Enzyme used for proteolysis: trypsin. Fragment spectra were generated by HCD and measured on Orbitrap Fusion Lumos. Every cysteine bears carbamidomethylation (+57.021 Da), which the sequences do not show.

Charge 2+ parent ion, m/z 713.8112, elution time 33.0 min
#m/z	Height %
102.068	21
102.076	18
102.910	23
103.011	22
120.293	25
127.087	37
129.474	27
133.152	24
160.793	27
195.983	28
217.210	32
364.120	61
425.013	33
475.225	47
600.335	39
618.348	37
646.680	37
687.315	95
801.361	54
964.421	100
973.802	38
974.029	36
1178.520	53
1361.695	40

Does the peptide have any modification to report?
Yes (oxidation on M2).

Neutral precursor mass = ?
Neutral mass: 1425.608 Da; formula: (m/z − 1.00728) × 2.

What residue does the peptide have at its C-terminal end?
The residue is arginine (R).

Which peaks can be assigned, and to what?
475.225 = y4; 687.315 = y6; 801.361 = y7; 964.421 = y8; 1178.520 = y10; 364.120 = b3

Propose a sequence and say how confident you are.
TM[Oxidation]DVYNPDGQDR
Confidence: 90%

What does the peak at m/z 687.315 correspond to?
m/z: 687.315 | Ion: y6 | Description: the last 6 residues (PDGQDR), charge 1+